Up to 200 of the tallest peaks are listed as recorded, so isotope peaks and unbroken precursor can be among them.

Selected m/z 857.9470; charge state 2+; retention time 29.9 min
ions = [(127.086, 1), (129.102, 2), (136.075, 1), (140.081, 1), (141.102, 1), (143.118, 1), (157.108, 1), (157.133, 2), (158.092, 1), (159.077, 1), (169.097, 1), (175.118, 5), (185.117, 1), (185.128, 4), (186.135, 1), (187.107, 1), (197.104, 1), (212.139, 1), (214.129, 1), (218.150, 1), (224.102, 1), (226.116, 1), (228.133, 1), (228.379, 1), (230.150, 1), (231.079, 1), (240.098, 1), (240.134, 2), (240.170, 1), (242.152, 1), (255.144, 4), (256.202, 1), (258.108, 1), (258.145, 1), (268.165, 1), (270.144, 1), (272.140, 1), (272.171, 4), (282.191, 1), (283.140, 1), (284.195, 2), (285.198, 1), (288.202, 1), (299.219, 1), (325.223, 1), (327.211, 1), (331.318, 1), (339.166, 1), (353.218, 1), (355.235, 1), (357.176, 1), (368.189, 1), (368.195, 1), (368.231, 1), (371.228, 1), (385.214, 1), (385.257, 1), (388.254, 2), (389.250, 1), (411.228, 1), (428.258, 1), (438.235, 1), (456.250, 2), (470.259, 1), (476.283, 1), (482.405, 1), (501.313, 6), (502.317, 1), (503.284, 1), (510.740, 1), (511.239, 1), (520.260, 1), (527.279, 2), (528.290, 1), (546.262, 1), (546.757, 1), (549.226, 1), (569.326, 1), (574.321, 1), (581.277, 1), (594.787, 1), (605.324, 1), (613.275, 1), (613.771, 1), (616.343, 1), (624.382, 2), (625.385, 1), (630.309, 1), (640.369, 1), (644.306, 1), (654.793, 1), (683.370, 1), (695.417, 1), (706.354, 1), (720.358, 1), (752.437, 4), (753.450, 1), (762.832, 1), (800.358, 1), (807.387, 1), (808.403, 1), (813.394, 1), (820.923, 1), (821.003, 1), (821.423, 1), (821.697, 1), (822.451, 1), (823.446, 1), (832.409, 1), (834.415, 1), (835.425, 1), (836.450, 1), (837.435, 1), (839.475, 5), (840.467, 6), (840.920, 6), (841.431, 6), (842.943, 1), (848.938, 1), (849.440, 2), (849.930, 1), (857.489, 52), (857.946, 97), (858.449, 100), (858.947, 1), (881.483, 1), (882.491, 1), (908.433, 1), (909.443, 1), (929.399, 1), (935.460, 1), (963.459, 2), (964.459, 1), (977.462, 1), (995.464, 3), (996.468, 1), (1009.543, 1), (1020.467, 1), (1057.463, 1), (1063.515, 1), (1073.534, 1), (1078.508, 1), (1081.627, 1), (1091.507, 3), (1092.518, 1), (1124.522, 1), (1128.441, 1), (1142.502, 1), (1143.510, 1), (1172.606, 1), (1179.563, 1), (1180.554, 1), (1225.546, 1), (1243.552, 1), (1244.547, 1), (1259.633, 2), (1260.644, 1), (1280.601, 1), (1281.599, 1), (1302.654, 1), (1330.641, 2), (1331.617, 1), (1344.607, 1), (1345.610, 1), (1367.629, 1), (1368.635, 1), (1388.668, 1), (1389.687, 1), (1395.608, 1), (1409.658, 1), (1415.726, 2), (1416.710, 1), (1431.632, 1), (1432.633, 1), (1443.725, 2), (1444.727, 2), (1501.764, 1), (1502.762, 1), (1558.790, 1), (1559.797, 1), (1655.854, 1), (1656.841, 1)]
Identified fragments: 175.118 (y1 +R), 272.171 (y2 +P), 385.257 (y3 +I), 624.382 (y6 +PAA), 695.417 (y7 +A), 752.437 (y8 +G), 881.483 (y9 +E), 1009.543 (y10 +Q), 1172.606 (y11 +Y), 1259.633 (y12 +S), 1388.668 (y13 +E), 1501.764 (y14 +I), 214.129 (b1 +(cam)-R), 327.211 (b2 +I), 456.250 (b3 +E), 706.354 (b5 +SY), 834.415 (b6 +Q), 963.459 (b7 +E), 1020.467 (b8 +G), 510.740 (b8²⁺), 1091.507 (b9 +A), 546.262 (b9²⁺), 594.787 (b10²⁺ +P), 630.309 (b11²⁺ +A), 1330.641 (b12 +A), 1443.725 (b13 +I), 157.108 (y1-H2O), 158.092 (y1-NH3), 255.144 (y2-NH3), 368.231 (y3-NH3), 186.135 (a1), 299.219 (a2), 428.258 (a3), 935.460 (a7), 1063.515 (a9), 1415.726 (a13), 848.938 (prec-H2O²⁺), 849.440 (prec-NH3²⁺), 857.946 (prec²⁺), 226.116 (int. GAP), 240.098 (int. EGA-H2O), 240.134 (int. APA), 258.108 (int. EGA), 353.218 (int. PAAI), 136.075 (Imm-Y), 511.239 (b8²⁺ isotope), 625.385 (y6 isotope), 835.425 (b6 isotope), 858.449 (prec²⁺ isotope), 858.947 (prec²⁺ 2nd isotope), 882.491 (y9 isotope), 964.459 (b7 isotope), 1092.518 (b9 isotope), 1260.644 (y12 isotope), 1444.727 (b13 isotope), 1502.762 (y14 isotope)
Best candidate: (cam)-RIESYQEGAPAAIPR
Assignment confidence: 85%
Cleavages seen: 14 of 14 | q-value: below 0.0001 | Source protein: Carbonic anhydrase (CA, Q945G8) | Taxon: Phaeodactylum tricornutum | Neutral mass: 1713.879 Da

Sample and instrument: Species of origin: Phaeodactylum tricornutum. Recorded for this sample: material: cells. The proteins underwent trypsin digestion. What were the spectra measured on? Q Exactive Plus.